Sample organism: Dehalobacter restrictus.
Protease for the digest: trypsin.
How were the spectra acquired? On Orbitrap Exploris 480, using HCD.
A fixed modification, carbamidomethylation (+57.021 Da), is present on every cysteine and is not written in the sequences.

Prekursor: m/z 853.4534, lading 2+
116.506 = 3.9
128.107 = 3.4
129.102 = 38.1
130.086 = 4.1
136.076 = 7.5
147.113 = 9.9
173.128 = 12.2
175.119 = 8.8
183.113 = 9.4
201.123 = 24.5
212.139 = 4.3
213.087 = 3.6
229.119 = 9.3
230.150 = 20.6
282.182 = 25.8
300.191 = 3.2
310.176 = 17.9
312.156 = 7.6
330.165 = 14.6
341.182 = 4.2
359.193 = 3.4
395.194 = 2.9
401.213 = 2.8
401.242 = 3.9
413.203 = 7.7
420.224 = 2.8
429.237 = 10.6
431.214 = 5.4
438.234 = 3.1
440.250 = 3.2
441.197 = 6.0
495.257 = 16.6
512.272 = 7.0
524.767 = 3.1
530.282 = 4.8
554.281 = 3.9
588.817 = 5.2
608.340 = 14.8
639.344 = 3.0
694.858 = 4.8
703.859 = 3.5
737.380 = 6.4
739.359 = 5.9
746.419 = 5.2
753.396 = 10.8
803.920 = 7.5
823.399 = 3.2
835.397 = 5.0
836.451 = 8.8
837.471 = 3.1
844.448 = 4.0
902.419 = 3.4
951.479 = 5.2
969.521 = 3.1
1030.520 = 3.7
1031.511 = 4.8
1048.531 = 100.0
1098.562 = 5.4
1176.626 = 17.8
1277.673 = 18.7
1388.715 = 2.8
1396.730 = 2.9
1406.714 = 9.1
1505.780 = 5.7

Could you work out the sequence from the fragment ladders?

With a charge of 2+, the precursor at m/z 853.4534 amounts to 1704.892 Da as a neutral molecule.

y series, reading in from the C-terminus, initial value water plus a proton (19.018):
y1 147.113: +128.095 = K
y2 310.176: +163.063 = Y
y3 438.234: +128.058 = Q
y4 495.257: +57.023 = G
y5 608.340: +113.083 = L/I
y6 737.380: +129.040 = E
y7 836.451: +99.071 = V
y8 951.479: +115.028 = D
y9 1048.531: +97.052 = P
y10 1176.626: +128.095 = K
y11 1277.673: +101.047 = T
y12 1406.714: +129.041 = E
y13 1505.780: +99.066 = V
How far from the last y ion to MH+? 200.12 = a gap, perhaps L/I + S, or T + V

In the b series, reading runs from the N-terminus and begins at a proton (1.007):
b2 201.123: +200.116 = a gap, perhaps L/I + S, or T + V
b3 300.191: +99.068 = V
b4 429.237: +129.046 = E
b5 530.282: +101.045 = T
b 969.521: +439.239 = an open gap
b 1098.562: +129.041 = E
b 1396.730: +298.168 = an open gap
Step from the final b ion to the whole peptide (MH+ - H2O): 291.16 = a gap, perhaps K + Y

Sequence with mass gaps: (200.116 Da)VETKPDVELGQYK. L is written for L/I.

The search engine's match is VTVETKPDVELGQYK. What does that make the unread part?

200.116 Da is VT, whose residues add up to 200.116.
Total: 1704.893 Da calculated, 1704.892 Da from the precursor.

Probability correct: 99%
Explained peaks: 147.113 is y1, 310.176 is y2, 438.234 is y3, 495.257 is y4, 608.340 is y5, 737.380 is y6, 836.451 is y7, 951.479 is y8, 1048.531 is y9, 524.767 is y9^2, 1176.626 is y10, 588.817 is y10^2, 1277.673 is y11, 639.344 is y11^2, 1406.714 is y12, 703.859 is y12^2, 1505.780 is y13, 753.396 is y13^2, 803.920 is y14^2, 201.123 is b2, 300.191 is b3, 429.237 is b4, 530.282 is b5, 969.521 is b9, 1098.562 is b10, 1396.730 is b13, 129.102 is y1-H2O, 130.086 is y1-NH3, 420.224 is y3-H2O, 1030.520 is y9-H2O, 1031.511 is y9-NH3, 1388.715 is y12-H2O, 694.858 is y12-H2O^2, 183.113 is b2-H2O, 282.182 is b3-H2O, 512.272 is b5-H2O, 173.128 is a2, 401.242 is a4, 844.448 is precursor-H2O^2, 212.139 is int. TK-H2O, 213.087 is int. PD, 229.119 is int. VE, 230.150 is int. TK, 312.156 is int. PDV, 330.165 is int. TVE, 341.182 is int. KPD, 359.193 is int. ETK, 431.214 is int. TVET, 440.250 is int. KPDV, 441.197 is int. PDVE, 554.281 is int. PDVEL, 136.076 is imm Y